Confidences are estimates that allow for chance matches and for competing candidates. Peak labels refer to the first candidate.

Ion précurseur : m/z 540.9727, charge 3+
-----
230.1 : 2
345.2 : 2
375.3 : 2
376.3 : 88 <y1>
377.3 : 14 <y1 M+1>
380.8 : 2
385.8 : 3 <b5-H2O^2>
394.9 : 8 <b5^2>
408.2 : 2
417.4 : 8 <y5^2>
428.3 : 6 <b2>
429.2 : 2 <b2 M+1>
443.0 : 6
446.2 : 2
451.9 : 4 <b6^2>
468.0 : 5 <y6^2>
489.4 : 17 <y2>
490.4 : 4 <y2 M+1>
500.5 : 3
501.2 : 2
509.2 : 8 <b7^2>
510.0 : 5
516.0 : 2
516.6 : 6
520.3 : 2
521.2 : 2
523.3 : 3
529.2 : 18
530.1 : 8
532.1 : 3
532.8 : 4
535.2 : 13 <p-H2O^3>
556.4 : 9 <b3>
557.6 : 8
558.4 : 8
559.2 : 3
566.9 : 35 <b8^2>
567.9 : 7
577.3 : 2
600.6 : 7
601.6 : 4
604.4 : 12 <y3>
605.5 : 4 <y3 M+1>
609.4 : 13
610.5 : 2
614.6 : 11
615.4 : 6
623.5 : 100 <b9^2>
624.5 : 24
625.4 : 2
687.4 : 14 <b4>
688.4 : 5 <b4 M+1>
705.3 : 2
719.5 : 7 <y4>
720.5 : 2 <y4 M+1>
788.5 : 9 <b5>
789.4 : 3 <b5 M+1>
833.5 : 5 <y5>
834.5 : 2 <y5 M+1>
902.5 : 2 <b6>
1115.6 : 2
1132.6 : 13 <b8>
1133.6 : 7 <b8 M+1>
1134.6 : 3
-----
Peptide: [TMT6plex]-VVQMTNDDIK[TMT6plex] (0.99)
Chemical formula: C64[13C]8H123N15[15N]2O22S
Source protein: Ephrin type-A receptor 2 (EPHA2, P29317)
Residues: 936-945
Measured neutral mass: 1619.896 Da
Order not fixed by the main ion series: V1-V2

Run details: The sample originates from Homo sapiens. Proximity-labeling proteomics compared the interaction partners of the closely related G protein subunits Gαi1 and Gαi2 to explain why Gαi1 engages targets such as PDZ-RhoGEF more strongly. Labeled proteins were digested on bead, multiplexed with TMT 11-plex and fractionated, so each run mixes all conditions. Protease used: trypsin. Peptides were fragmented with CID and the spectra were recorded on Orbitrap Fusion. Fragment m/z values are accurate only to about 0.5.